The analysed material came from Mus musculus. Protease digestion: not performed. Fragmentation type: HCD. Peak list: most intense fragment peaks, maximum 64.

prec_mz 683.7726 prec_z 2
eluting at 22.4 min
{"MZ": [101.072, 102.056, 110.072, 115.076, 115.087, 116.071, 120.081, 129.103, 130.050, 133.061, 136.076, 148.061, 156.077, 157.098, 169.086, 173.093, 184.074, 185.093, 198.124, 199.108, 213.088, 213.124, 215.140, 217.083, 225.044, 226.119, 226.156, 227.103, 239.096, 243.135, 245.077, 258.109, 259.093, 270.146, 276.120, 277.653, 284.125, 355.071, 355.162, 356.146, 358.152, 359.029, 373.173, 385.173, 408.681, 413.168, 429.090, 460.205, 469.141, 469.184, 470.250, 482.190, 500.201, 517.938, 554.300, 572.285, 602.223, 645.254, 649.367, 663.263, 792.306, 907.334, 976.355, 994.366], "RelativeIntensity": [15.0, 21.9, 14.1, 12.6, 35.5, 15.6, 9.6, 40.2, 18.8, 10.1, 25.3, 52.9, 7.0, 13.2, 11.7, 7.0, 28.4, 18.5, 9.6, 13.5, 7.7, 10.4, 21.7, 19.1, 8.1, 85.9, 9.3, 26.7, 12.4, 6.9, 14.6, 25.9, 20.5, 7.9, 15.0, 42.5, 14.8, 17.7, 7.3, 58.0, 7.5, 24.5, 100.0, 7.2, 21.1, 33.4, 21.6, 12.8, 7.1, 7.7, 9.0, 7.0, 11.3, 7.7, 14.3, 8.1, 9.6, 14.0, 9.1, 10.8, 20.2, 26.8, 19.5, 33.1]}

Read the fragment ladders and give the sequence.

The precursor's neutral mass is 1365.531 Da, given m/z 683.7726 and charge 2+.

y series, read from the C-terminus, starting from water plus a proton (19.018):
y1 148.061: +129.043 = E
y2 276.120: +128.059 = Q
y3 373.173: +97.053 = P
y4 460.205: +87.032 = S
Whole peptide (MH+) minus the last y ion: 906.33 = an unassigned stretch

b series (read from the N-terminus; start 1.007, a proton):
b2 227.103: +226.096 = a mass that would fit E + P
b3 284.125: +57.022 = G
b4 413.168: +129.043 = E
b5 500.201: +87.033 = S
b6 663.263: +163.062 = Y
b7 792.306: +129.043 = E
b8 907.334: +115.028 = D
b9 994.366: +87.032 = S
From: last b ion; to: whole peptide (MH+ - H2O); difference: 354.16 = an unassigned stretch

From these steps alone: [226.096 Da]GESYEDSPQE.

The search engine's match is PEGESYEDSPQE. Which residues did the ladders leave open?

The gap of 226.096 is PE, calculated 226.095.
Whole peptide: calculated 1365.521 Da, measured 1365.531.

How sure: 99%
Peak annotations:
  101.072 immonium Q
  102.056 immonium E
  130.050 y(1)-H2O
  136.076 immonium Y
  148.061 y(1)
  157.098 internal SP-CO
  185.093 internal SP
  198.124 internal PQ-CO
  199.108 a(2)
  217.083 internal ES
  226.119 internal PQ
  227.103 b(2)
  245.077 internal ED
  258.109 y(2)-H2O
  259.093 y(2)-NH3
  276.120 y(2)
  284.125 b(3)
  355.162 y(3)-H2O
  356.146 y(3)-NH3
  373.173 y(3)
  385.173 a(4)
  413.168 b(4)
  460.205 y(4)
  482.190 b(5)-H2O
  500.201 b(5)
  645.254 b(6)-H2O
  663.263 b(6)
  792.306 b(7)
  907.334 b(8)
  976.355 b(9)-H2O
  994.366 b(9)